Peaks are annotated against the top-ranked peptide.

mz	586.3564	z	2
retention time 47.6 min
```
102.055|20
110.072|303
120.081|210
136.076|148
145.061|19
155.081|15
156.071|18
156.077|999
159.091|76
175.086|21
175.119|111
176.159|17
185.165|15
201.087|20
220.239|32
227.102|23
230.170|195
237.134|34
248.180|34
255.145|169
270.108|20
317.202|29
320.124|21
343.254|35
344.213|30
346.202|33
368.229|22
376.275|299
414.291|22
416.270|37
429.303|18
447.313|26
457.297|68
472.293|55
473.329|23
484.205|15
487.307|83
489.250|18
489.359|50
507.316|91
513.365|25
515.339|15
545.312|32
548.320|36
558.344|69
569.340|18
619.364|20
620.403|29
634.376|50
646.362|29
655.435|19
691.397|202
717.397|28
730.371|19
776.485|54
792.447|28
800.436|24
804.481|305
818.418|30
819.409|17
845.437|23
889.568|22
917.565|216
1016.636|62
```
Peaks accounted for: 156.077 y1; 255.145 y2; 368.229 y3; 317.202 b1; 416.270 b2; 487.307 b3; 634.376 b4; 691.397 b5; 804.481 b6; 917.565 b7; 1016.636 b8; 237.134 y2-H2O; 776.485 a6; 889.568 a7; 110.072 imm. H; 120.081 imm. F; 230.170 cleaved tag
Peptide: [TMT6plex]-SVAFGLLVH
Confidence in the match: high
Modifications: a TMT 6/10/11-plex tag on the N-terminus; Chemical formula: C53[13C]4H91N12[15N]O13; Calculated mass: 1170.6964 Da; Precursor mass error: +1.6 ppm; Cleavage: one end was not made by the enzyme

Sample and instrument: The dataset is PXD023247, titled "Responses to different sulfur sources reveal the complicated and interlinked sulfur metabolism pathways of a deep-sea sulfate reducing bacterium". The biological material was derived from Oceanidesulfovibrio marinus. Conditions of this sample: run type: fraction series; strain: CS1; material: cells. The proteins had been digested by trypsin. Acquired on Q Exactive Plus with HCD.